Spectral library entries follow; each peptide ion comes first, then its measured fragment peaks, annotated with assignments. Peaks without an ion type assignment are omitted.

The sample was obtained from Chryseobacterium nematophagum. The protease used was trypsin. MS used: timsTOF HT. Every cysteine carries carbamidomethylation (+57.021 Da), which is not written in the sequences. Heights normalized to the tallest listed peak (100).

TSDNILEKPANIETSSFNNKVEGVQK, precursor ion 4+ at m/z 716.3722
258.1467 : 6 "y2-17"
304.1165 : 7 "b3"
343.1619 : 7 "internal DNI"
418.1618 : 13 "b4"
430.1947 : 8 "internal SDNI"
431.2608 : 15 "y4"
503.2476 : 9 "a5"
514.2111 : 10 "b5-17"
531.2415 : 21 "b5"
560.3044 : 18 "y5"
626.3123 : 6 "b6-18"
644.3270 : 10 "b6"
659.3738 : 33 "y6"
787.4701 : 13 "y7"
892.1352 : 17 "y24^3"
972.9860 : 8 "y18-17^2"
1249.6556 : 23 "y11"
1319.6637 : 7 "y12-17"
1336.6890 : 24 "y12"
1437.7368 : 50 "y13"
1566.7742 : 54 "y14"
1793.9098 : 8 "y16"
1864.9554 : 12 "y17"
1944.9836 : 12 "y18-17"
1962.0012 : 100 "y18"
2072.0710 : 11 "y19-18"
2090.0950 : 64 "y19"
2219.1333 : 16 "y20"
2332.2195 : 95 "y21"
2445.3132 : 32 "y22"
2559.3521 : 14 "y23"
2656.3513 : 7 "y24-18"
2674.3696 : 39 "y24"
2743.3933 : 13 "y25-18"
2761.3975 : 18 "y25"
Estimated confidence: 99%

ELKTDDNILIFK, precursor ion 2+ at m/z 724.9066
294.1792 : 30 "y2"
603.8398 : 100 "y10^2"
660.3787 : 20 "y11^2"
702.3271 : 22 "b6"
911.4421 : 15 "b8-18"
977.5263 : 45 "y8"
1042.5372 : 15 "b9"
1043.5378 : 18 "b9+i"
1078.5734 : 59 "y9"
1189.6511 : 16 "y10-17"
1206.6758 : 24 "y10"
Estimated confidence: 99%